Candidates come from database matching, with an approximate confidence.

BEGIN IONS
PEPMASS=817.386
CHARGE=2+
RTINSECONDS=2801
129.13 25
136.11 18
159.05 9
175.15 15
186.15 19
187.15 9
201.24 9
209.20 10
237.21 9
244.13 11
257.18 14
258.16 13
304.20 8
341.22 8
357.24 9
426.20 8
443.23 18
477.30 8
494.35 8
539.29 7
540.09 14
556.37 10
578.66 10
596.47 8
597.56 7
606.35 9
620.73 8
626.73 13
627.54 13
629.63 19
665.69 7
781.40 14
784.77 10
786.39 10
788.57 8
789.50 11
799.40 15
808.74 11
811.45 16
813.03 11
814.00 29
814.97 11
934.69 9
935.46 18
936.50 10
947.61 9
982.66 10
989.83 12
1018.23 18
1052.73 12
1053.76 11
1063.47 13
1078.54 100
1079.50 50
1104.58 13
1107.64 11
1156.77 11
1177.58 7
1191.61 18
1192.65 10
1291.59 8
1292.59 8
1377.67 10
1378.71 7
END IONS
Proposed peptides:
1. NAAGELPTVECYNPR (very high, 99%)
Molecular formula: C69H108N20O24S
Calculated mass: 1632.7566 Da
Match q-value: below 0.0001
Protein match: Kelch-like protein 13 (Klhl13, Q80TF4)
Taxon: Mus musculus
Order taken from the database: N1-A2, G4-E5, P7-V9, C11-P14
Annotation: 136.11 [imm(Y)], 175.15 [y1+], 186.15 [b2+], 257.18 [b3+], 426.20 [b5-NH3+], 443.23 [b5+], 539.29 [b6-NH3+], 556.37 [b6+], 596.47 [y10++], 781.40 [y6+], 982.66 [b10+], 1078.54 [y9+], 1079.50 [y9+ isotope], 1191.61 [y10+], 1192.65 [y10+ isotope], 1377.67 [y12+], 1378.71 [y12+ isotope]

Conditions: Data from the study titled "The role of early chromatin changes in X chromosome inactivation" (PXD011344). The material is from Mus musculus. The sample: strain: TX1072 female embryonic stem cell line or derived clone; material: embryonic stem cell nuclear extract; extract: anti-FLAG immunoprecipitation, on-bead digest. Proteolytic enzyme: trypsin. Mass spectrometer: Orbitrap Fusion. Fragmentation method: HCD. Low-resolution MS/MS; allow 0.5 m/z on fragment masses.